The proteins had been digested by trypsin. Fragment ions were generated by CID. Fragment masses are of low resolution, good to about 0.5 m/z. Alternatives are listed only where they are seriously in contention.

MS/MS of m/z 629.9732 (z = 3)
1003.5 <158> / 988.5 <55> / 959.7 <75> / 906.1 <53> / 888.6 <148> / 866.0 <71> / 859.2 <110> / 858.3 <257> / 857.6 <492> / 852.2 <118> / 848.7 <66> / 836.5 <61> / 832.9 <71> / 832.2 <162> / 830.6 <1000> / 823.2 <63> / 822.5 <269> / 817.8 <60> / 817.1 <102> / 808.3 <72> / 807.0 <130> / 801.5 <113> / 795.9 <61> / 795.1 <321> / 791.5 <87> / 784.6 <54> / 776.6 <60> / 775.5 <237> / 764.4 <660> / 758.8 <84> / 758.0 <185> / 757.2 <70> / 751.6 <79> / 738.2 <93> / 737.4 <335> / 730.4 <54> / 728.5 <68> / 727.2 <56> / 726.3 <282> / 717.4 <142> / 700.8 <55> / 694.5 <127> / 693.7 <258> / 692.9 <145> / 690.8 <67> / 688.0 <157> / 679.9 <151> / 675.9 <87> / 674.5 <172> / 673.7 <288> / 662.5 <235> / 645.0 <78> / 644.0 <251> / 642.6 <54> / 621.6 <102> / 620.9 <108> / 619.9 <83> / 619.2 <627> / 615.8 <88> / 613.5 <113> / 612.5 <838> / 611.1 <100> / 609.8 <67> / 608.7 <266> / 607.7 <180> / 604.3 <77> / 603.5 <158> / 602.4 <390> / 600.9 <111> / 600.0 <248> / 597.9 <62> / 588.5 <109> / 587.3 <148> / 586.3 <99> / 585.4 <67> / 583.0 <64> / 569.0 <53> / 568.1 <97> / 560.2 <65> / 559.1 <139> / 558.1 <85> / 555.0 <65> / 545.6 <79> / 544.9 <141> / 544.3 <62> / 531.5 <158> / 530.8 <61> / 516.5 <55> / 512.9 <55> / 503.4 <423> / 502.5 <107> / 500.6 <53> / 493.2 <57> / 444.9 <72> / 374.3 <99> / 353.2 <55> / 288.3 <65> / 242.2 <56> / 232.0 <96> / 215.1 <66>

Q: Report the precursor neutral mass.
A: Take the m/z, subtract 1.00728, multiply what remains by 3, and you get 1886.898 Da.

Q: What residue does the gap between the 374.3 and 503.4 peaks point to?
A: The gap comes to 129.1. The residue that fits is glutamate (E), residue mass 129.0.

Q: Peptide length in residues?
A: Its length is 16 residues.

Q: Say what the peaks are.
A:
- 374.3: y3
- 503.4: y4
- 558.1: y10^2
- 585.4: y5-17
- 602.4: y5
- 603.5: y5 M+1
- 608.7: b10^2
- 644.0: b11^2
- 693.7: b12^2
- 758.0: b13^2
- 801.5: y7
- 857.6: b15^2

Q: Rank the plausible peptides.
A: THEYGWLAEQAVEQAR
Match probability: 98%

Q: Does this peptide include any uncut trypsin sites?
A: No missed cleavages.

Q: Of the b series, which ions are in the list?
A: b10, b11, b12, b13 and b15.

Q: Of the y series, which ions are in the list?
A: y3, y4, y5, y7 and y10.

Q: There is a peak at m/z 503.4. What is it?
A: The ion at m/z 503.4 is y4, corresponding to the last 4 residues (EQAR), charge 1+.